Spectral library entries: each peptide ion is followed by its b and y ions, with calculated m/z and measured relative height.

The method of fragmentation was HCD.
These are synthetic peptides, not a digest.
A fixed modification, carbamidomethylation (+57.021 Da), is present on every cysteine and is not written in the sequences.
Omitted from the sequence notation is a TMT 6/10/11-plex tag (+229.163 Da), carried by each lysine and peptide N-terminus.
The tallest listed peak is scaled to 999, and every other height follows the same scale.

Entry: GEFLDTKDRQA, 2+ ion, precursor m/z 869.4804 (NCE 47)
218.114	60	y2
287.192	410	b1
374.215	999	y3
416.234	959	b2
474.277	80	y6++
489.242	130	y4
563.303	460	b3
676.387	190	b4
682.877	100	b8++
791.414	599	b5
846.500	40	y5
892.461	60	b6
947.547	400	y6
1062.574	40	y7
1322.727	50	y9

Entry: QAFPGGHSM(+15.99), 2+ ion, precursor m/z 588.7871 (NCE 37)
166.053	100	y1
253.085	120	y2
358.229	180	b1
390.144	40	y3
429.266	360	b2
447.166	10	y4
462.748	150	b7++
506.264	150	b8++
576.334	809	b3
601.240	70	y6
673.387	30	b4
730.409	270	b5
787.430	999	b6
924.489	30	b7

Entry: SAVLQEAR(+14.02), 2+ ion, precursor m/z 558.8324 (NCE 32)
189.135	999	y1
260.172	559	y2
317.202	240	b1
388.239	260	b2
389.214	30	y3
487.308	559	b3
517.273	90	y4
600.392	410	b4
630.357	160	y5
728.450	310	b5
729.425	220	y6
800.462	210	y7
857.493	480	b6
928.530	360	b7

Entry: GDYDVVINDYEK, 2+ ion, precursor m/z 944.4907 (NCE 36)
287.192	50	b1
376.276	390	y1
402.219	420	b2
505.318	130	y2
565.282	80	b3
668.382	490	y3
680.309	999	b4
779.377	450	b5
783.409	130	y4
878.446	480	b6
897.452	250	y5
991.530	190	b7
1010.536	230	y6
1105.573	70	b8
1109.604	190	y7
1208.672	190	y8
1220.600	270	b9
1323.699	50	y9
1383.663	30	b10
1486.763	90	y10
1512.706	60	b11

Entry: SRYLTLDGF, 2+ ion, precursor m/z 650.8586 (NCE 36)
166.086	150	y1
223.108	100	y2
317.202	10	b1
338.135	30	y3
375.229	30	b4++
425.753	80	b5++
473.303	40	b2
482.295	70	b6++
539.808	999	b7++
568.319	110	b8++
636.367	20	b3
749.451	20	b4
850.498	60	b5
963.582	30	b6
984.515	10	y8
1078.609	100	b7
1135.631	30	b8

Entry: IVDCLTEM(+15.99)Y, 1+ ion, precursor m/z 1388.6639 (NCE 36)
329.117	20	y2
343.254	539	b1
442.323	250	b2
557.350	999	b3
717.380	529	b4
830.464	290	b5
931.512	210	b6
1060.555	200	b7

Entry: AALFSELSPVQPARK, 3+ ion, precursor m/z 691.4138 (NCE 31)
266.692	30	y2++
301.207	440	b1
302.211	40	y3++
350.737	190	y4++
372.244	490	b2
376.276	230	y1
414.766	100	y5++
485.328	519	b3
512.827	669	y7++
556.343	360	y8++
612.885	879	y9++
632.397	400	b4
677.406	320	y10++
700.467	290	y4
719.429	220	b5
720.922	659	y11++
794.456	999	y12++
828.525	100	y5
848.472	919	b6
848.983	170	b14++
850.998	569	y13++
886.517	809	y14++
927.594	90	y6
961.556	350	b7
1024.646	509	y7
1048.588	699	b8
1111.678	230	y8
1244.709	120	b10
1353.805	40	y10
1372.767	90	b11
1440.837	80	y11
1587.906	60	y12

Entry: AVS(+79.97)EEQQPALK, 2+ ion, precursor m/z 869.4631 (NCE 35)
301.207	460	b1
376.276	589	y1
400.276	290	b2
489.360	220	y2
560.397	60	y3
657.450	999	y4
785.508	100	y5
825.359	30	b5
913.567	70	y6
953.418	30	b6
1042.609	60	y7
1081.476	40	b7
1171.652	40	y8

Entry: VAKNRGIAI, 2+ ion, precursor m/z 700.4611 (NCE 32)
329.239	509	b1
400.276	150	b2
500.827	50	y7++
514.342	859	b5++
529.346	70	y5
536.345	120	y8++
542.853	130	b6++
599.395	589	b7++
634.914	999	b8++
757.534	70	b3
871.577	70	b4
1000.646	70	y7
1071.684	400	y8

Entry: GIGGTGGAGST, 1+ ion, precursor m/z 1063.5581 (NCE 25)
287.192	170	b1
392.178	20	y5
400.276	899	b2
449.199	20	y6
457.297	340	b3
514.319	320	b4
550.247	30	y7
607.268	40	y8
615.366	659	b5
664.290	170	y9
672.388	400	b6
729.409	410	b7
777.374	120	y10
800.446	999	b8
857.468	460	b9
944.500	999	b10

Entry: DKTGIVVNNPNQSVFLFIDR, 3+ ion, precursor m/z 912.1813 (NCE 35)
175.119	350	y1
290.146	70	y2
345.197	90	b1
351.731	20	b2++
402.255	40	b3++
403.230	80	y3
430.766	260	b4++
487.308	809	b5++
536.842	999	b6++
550.298	180	y4
586.376	500	b7++
643.398	629	b8++
663.382	140	y5
668.356	60	y11++
700.419	500	b9++
702.455	40	b2
748.945	70	b10++
803.503	40	b3
805.967	60	b11++
810.451	340	y6
860.524	90	b4
869.996	30	b12++
909.519	170	y7
913.512	20	b13++
963.046	10	b14++
973.608	250	b5
996.551	320	y8
1036.581	20	b15++
1072.677	240	b6
1124.610	200	y9
1171.745	130	b7
1195.673	10	y19++
1238.653	150	y10
1280.712	20	b19++
1285.788	160	b8
1335.706	460	y11
1399.831	140	b9
1449.749	80	y12
1563.791	100	y13
1662.860	40	y14
1761.928	10	y15

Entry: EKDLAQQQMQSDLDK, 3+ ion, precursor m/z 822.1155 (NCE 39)
358.739	20	b2++
359.213	70	b1
376.276	879	y1
416.252	999	b3++
472.794	280	b4++
491.303	270	y2
508.313	360	b5++
572.342	529	b6++
604.387	360	y3
636.372	519	b7++
700.401	420	b8++
716.471	30	b2
719.414	160	y4
765.921	70	b9++
806.446	340	y5
829.950	30	b10++
831.498	250	b3
930.980	30	b12++
934.504	100	y6
944.582	90	b4
1015.619	110	b5
1065.545	110	y7
1143.677	90	b6
1193.603	20	y8
1271.736	40	b7
1399.795	20	b8

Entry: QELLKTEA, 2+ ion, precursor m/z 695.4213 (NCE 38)
358.229	689	b1
487.271	889	b2
535.852	669	b5++
586.376	340	b6++
600.355	709	b3
650.897	999	b7++
677.403	589	y4
713.440	699	b4
790.487	420	y5
903.571	360	y6
1032.614	509	y7